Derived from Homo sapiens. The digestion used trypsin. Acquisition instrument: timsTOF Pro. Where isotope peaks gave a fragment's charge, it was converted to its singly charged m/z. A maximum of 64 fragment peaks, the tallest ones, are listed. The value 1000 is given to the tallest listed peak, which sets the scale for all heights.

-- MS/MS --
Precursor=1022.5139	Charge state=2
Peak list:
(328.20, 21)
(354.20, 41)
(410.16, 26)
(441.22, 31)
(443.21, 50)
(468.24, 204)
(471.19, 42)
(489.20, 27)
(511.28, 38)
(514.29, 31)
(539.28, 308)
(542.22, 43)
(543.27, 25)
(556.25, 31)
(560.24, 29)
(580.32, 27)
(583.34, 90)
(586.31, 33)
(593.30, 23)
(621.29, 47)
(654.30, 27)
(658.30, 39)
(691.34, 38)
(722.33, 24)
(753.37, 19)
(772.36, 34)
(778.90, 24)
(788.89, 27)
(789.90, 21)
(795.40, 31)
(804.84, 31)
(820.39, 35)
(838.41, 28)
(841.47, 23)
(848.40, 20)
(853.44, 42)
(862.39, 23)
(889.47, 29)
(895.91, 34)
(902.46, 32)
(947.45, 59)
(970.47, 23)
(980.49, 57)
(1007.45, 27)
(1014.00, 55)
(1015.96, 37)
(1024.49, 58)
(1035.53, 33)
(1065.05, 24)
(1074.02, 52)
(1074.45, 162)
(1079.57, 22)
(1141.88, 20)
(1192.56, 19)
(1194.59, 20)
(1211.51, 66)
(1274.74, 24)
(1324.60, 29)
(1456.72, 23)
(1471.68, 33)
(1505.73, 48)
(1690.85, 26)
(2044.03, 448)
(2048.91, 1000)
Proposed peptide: [Delta:H(2)C(2)]-VDINAPDVDVQGPDWHLK
ID confidence: good, 90%
Modifications: an acetaldehyde adduct on the N-terminus
Theoretical neutral mass: 2043.0062 Da
Mass error: +3.5 ppm
Cleavages seen: 9 of 17
Protein match: Neuroblast differentiation-associated protein AHNAK (AHNAK, Q09666)
Identified fragments: {"b3": 354.20, "b4": 468.24, "b5": 539.28, "y4": 583.34, "internal PDVDVQ": 654.30, "y13^2": 753.37, "y14^2": 788.89, "y6": 795.40, "y16^2": 902.46, "b9-18": 947.45, "y8": 980.49, "precursor-17^2": 1014.00, "y9": 1079.57, "y10": 1194.59, "y13": 1505.73, "y15": 1690.85}